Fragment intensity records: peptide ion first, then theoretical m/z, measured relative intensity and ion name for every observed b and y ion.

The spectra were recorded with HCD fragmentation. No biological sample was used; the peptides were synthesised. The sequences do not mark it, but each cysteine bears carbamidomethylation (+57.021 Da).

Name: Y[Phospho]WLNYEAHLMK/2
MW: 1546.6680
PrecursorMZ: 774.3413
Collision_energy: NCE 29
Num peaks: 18
147.113 12 y1
278.153 14 y2
391.237 10 y3
430.116 100 b2
528.296 15 y4
543.200 13 b3
559.787 11 y9++
599.333 22 y5
652.826 11 y10++
657.243 2 b4
728.376 34 y6
820.307 8 b5
891.439 41 y7
1005.482 87 y8
1118.566 80 y9
1157.445 5 b8
1270.529 8 b9
1401.570 9 b10

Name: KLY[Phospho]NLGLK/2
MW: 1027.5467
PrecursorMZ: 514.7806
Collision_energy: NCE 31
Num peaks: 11
147.113 100 y1
242.186 8 b2
260.197 30 y2
317.218 29 y3
430.302 6 y4
450.733 5 y7++
599.259 8 b4
769.364 46 b6
787.375 38 y6
882.448 32 b7
900.459 59 y7

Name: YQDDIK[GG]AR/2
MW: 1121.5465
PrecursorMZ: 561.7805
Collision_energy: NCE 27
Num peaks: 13
175.119 4 y1
246.156 8 y2
292.129 27 b2
407.156 6 b3
480.249 8 y7++
488.294 18 y3
522.183 5 b4
601.378 12 y4
635.267 3 b5
716.405 16 y5
831.432 100 y6
877.405 2 b6
959.490 9 y7